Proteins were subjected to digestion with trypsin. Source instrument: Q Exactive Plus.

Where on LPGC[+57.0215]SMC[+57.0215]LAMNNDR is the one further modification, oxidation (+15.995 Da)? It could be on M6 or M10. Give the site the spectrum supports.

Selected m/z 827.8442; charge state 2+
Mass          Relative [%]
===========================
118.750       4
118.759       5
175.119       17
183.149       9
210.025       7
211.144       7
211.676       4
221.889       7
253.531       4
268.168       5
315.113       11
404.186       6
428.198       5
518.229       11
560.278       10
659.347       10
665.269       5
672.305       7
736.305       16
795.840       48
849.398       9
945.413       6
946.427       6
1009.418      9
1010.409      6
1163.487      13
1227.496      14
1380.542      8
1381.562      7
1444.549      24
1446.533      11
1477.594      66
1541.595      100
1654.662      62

The modification lies on M10, hence LPGC[+57.0215]SMC[+57.0215]LAM[+15.9949]NNDR. Evidence: y6 at 736.305, y7 at 849.398 and y8 at 1009.418. Fits M10. Does not fit M6.

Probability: 0.99
Peak assignments: y13 1541.595, y13-CH4SO 1477.594, precursor-CH4SO++ 795.840, y12 1444.549, y1 175.119, y6 736.305, y10 1227.496, y10-CH4SO 1163.487, y4 518.229, PGC[+57.0215] internal 315.113, y8 1009.418, a2 183.149, y7 849.398, y12-CH4SO 1380.542, b2 211.144, y6-CH4SO 672.305, y3 404.186, y5 665.269, b4 428.198, b3 268.168